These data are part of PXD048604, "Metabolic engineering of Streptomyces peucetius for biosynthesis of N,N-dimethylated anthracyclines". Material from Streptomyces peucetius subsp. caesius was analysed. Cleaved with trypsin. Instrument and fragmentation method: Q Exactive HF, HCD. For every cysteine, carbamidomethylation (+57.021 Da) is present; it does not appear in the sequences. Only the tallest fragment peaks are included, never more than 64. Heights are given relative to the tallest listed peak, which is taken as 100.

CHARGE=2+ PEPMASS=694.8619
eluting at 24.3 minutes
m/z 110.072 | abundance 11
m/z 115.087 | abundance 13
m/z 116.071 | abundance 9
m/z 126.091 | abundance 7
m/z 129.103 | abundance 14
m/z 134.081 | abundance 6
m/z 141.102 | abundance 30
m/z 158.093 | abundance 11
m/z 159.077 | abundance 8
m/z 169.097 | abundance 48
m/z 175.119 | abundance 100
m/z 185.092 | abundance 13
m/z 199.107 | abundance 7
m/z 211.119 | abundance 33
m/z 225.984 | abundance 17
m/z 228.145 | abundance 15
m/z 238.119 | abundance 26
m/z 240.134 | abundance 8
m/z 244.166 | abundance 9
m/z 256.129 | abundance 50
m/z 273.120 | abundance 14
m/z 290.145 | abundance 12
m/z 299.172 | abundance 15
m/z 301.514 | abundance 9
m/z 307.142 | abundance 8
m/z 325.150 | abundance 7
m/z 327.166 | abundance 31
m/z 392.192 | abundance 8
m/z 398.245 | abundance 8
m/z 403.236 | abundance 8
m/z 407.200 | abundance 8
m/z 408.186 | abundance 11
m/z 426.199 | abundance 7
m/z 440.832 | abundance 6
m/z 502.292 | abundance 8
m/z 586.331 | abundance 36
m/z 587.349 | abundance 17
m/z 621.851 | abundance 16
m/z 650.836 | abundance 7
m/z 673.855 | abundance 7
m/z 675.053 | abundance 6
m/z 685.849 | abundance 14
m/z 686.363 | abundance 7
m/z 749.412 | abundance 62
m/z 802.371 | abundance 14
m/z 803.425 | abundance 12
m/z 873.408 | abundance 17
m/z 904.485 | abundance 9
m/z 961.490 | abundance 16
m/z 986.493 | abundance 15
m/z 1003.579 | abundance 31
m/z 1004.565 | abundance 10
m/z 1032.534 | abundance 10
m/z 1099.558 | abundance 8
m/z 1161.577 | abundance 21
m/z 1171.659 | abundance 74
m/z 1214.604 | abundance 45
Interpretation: AREAGTSEAIIDR
Posterior probability: 99%
Modified residues: none
Formula: C56H97N19O22
Intensity explained: 37%
Bond coverage: 10 of 12
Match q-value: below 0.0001
From protein: Gamma-glutamyl phosphate reductase (proA, A0ABY6I536)
Residues: 67-79
Species: Streptomyces peucetius
Precursor neutral mass: 1387.709 Da
Residues the ladder does not order: A1-R2, S7-E8
Peak labels: 175.119: y_1 | 290.145: y_2 | 403.236: y_3 | 587.349: y_5 | 803.425: y_7 | 904.485: y_8 | 961.490: y_9 | 1032.534: y_10 | 1161.577: y_11 | 228.145: b_2 | 802.371: b_8 | 873.408: b_9 | 986.493: b_10 | 1214.604: b_12 | 158.093: y_1-NH3 | 273.120: y_2-NH3 | 650.836: y_12-NH3 2+ | 211.119: b_2-NH3 | 685.849: parent-H2O 2+